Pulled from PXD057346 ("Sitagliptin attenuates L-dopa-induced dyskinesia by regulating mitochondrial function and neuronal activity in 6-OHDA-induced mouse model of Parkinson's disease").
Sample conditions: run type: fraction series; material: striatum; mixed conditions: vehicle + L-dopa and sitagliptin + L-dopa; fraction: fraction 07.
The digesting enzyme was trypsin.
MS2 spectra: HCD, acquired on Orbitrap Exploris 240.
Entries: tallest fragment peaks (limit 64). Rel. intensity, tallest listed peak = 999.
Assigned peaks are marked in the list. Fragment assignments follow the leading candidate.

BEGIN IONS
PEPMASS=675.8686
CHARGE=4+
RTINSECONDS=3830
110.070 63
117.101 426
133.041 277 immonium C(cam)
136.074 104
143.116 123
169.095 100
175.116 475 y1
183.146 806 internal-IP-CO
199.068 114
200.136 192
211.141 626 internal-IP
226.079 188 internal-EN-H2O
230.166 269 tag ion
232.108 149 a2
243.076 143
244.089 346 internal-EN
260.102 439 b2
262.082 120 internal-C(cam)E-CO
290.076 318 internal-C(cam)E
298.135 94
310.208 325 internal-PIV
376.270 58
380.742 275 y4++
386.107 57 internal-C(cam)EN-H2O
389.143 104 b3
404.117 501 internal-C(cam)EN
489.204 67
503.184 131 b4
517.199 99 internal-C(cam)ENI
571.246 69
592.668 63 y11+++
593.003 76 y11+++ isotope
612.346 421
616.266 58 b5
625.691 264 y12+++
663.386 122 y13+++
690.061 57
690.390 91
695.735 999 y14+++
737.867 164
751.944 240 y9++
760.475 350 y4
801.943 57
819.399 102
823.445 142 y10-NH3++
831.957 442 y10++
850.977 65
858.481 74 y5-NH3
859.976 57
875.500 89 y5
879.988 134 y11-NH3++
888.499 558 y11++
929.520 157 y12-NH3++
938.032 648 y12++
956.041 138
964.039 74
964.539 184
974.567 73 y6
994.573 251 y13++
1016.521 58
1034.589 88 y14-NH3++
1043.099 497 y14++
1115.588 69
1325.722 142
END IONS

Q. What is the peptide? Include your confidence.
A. {"VC(cam)ENIPIVLC(cam)GNK(tmt)VDIK(tmt)DR": "99%"}

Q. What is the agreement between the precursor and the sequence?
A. Computed m/z 675.8790, giving -15.4 ppm error.

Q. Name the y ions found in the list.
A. y1, y4, y5, y6, y9, y10, y11, y12, y13 and y14.

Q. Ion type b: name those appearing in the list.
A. b2, b3, b4 and b5.

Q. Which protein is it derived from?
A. GTP-binding nuclear protein Ran (Ran, P62827), residues 111 to 129.